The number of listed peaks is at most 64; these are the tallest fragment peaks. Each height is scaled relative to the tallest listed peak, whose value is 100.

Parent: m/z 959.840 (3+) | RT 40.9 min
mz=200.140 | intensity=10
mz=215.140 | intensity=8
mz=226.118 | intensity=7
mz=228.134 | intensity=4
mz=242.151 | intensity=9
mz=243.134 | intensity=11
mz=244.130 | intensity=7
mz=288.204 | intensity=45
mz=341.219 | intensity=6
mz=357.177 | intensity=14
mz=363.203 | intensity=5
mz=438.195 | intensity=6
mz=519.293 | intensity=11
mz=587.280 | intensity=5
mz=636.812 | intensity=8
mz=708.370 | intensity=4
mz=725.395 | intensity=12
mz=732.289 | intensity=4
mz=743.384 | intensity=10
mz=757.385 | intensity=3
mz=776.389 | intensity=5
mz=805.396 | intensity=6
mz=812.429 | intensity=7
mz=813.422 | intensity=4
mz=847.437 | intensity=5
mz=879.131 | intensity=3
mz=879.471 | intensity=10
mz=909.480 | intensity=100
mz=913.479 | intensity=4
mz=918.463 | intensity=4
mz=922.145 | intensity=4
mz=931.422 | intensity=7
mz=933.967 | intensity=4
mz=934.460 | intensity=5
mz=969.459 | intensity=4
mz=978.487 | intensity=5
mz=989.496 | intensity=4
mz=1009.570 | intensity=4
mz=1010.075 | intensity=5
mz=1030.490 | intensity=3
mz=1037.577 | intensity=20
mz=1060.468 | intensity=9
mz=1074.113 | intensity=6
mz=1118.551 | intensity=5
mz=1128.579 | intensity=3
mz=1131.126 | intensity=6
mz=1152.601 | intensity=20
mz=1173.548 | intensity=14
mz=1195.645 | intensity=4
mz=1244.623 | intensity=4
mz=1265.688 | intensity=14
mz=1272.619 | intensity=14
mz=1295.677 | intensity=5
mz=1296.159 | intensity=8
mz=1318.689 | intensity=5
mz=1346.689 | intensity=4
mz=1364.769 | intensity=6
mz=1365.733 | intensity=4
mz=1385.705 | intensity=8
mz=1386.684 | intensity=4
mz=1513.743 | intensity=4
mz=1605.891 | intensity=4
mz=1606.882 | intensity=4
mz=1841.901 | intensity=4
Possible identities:
- IENMEDKAELVLQVIDKPSPPQDIR, very high
Monoisotopic mass: 2876.4954 Da
Order taken from the database: P20-D23, I24-R25
Fragment assignments: [(909.480, "y8"), (288.204, "y2"), (1037.577, "y9"), (1152.601, "y10"), (1265.688, "y11"), (1272.619, "b11"), (1173.548, "b10"), (357.177, "b3"), (725.395, "y6"), (519.293, "y9++"), (243.134, "b2"), (879.471, "y23+++ isotope"), (200.140, "KA internal"), (242.151, "LQ internal"), (1060.468, "b9"), (1385.705, "b12"), (636.812, "b11++"), (215.140, "a2"), (244.130, "DK internal"), (812.429, "y7"), (931.422, "b8"), (226.118, "PQ internal"), (341.219, "VLQ internal"), (1364.769, "y12"), (1131.126, "y20++"), (363.203, "y6++"), (587.280, "b10++"), (1010.075, "y18++ isotope"), (228.134, "QV internal"), (1606.882, "y14 isotope"), (732.289, "b6"), (708.370, "y6-NH3"), (1195.645, "y21++"), (1244.623, "a11"), (1605.891, "y14"), (922.145, "y24+++"), (1009.570, "y18++"), (879.131, "y23+++"), (757.385, "b13++")]

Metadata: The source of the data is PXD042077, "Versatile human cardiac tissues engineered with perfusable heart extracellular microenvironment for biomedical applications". Species sampled: Sus scrofa domesticus. Sample conditions: material: decellularized heart extracellular matrix hydrogel. Digestion enzyme: trypsin. Instrument: Q Exactive HF (fragmentation by HCD).